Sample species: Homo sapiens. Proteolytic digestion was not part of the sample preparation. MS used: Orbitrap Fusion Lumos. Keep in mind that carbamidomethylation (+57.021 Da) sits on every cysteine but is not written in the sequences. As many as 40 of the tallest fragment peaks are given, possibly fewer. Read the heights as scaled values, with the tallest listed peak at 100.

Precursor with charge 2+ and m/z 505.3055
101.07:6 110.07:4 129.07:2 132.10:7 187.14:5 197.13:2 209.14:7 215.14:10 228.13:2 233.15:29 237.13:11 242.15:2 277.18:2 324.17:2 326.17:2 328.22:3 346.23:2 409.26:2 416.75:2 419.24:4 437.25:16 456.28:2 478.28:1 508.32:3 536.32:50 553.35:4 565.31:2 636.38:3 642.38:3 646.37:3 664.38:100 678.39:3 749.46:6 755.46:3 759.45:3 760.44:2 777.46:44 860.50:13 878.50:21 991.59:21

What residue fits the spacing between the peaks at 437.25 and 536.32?
A difference of 99.07 is observed; it matches valine (V), residue mass 99.07.

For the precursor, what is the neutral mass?
1008.596 Da; that is (m/z − 1.00728) times 2.

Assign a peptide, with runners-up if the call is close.
HVSLVQLTL (99%)

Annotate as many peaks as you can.
y1 = 132.10; y2 = 233.15; y3 = 346.23; b2 = 237.13; b3 = 324.17; b4 = 437.25; b5 = 536.32; b6 = 664.38; b7 = 777.46; b8 = 878.50; y2-H2O = 215.14; y3-H2O = 328.22; y4-H2O = 456.28; y7-H2O = 755.46; b4-H2O = 419.24; b6-H2O = 646.37; b7-H2O = 759.45; b7-NH3 = 760.44; b8-H2O = 860.50; a2 = 209.14; a4 = 409.26; a5 = 508.32; a6 = 636.38; a7 = 749.46; int(VQ) = 228.13; int(QL) = 242.15; Q immonium = 101.07; H immonium = 110.07

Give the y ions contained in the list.
y1, y2 and y3.

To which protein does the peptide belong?
Proliferating cell nuclear antigen (PCNA, P12004), residues 44 to 52.

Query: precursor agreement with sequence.
The error is -0.3 ppm relative to the theoretical m/z of 505.3057.

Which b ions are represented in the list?
b2, b3, b4, b5, b6, b7 and b8.